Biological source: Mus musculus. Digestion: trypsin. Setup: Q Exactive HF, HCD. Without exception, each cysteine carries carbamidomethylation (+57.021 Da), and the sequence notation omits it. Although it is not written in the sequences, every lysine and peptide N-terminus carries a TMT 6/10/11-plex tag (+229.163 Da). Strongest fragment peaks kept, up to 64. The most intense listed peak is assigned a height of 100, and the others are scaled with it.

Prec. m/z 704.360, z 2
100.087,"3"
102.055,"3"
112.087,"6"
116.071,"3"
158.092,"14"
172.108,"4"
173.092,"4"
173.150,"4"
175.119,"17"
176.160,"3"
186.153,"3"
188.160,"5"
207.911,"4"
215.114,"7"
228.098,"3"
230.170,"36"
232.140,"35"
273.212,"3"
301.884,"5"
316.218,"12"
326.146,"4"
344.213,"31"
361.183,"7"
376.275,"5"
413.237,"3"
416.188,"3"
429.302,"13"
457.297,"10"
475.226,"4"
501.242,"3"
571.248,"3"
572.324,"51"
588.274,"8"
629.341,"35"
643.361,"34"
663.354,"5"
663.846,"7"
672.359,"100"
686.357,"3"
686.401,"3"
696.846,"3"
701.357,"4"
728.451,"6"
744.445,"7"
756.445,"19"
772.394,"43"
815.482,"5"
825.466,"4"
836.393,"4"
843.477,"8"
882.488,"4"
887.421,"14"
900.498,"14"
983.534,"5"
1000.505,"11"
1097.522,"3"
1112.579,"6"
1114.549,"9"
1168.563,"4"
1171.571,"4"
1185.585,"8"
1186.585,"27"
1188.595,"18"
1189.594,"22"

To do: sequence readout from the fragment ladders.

The precursor ion at m/z 704.360 carries charge 2+, so its neutral mass is 1406.705 Da.

Reading the y ions from the C-terminus, with water plus a proton (19.018) as the start:
y1 175.119: +156.101 = R
y2 232.140: +57.021 = G
y3 361.183: +129.043 = E
y? 836.393: +475.210 = unidentified residues
Mass difference, last y ion to MH+: 571.32 = unidentified residues

b series, N-terminal residue first, counted from a proton (1.007):
b1 344.213: +343.206 = N with the terminal +229.16
b2 457.297: +113.084 = L/I
b3 572.324: +115.027 = D
b4 643.361: +71.037 = A
b5 756.445: +113.084 = L/I
b6 843.477: +87.032 = S
b7 900.498: +57.021 = G

Between the cleavages of b 900.498 and y 361.183, by the precursor mass: 147.04 = M(+15.99)

Matched to NIDALSGM(+15.99)EGR, 1406.703 Da calc. The masses do not tell L from I, so that choice is not read from the ladders.

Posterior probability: 99%
Explained peaks: [(672.359, "prec-CH4SO^2"), (572.324, "b3"), (772.394, "y8-CH4SO"), (230.170, "cleaved tag"), (232.140, "y2"), (643.361, "b4"), (344.213, "b1"), (756.445, "b5"), (175.119, "y1"), (900.498, "b7"), (887.421, "y9-CH4SO"), (158.092, "y1-NH3"), (429.302, "a2"), (316.218, "a1"), (1000.505, "y10-CH4SO"), (457.297, "b2"), (843.477, "b6"), (588.274, "y6-CH4SO"), (361.183, "y3"), (215.114, "y2-NH3"), (1112.579, "b9-CH4SO"), (112.087, "Imm-R-NH3"), (728.451, "a5"), (983.534, "b8-CH4SO"), (815.482, "a6"), (701.357, "y7-CH4SO"), (836.393, "y8"), (825.466, "b6-H2O"), (882.488, "b7-H2O"), (501.242, "y5-CH4SO"), (413.237, "int IDAL"), (102.055, "Imm-E")]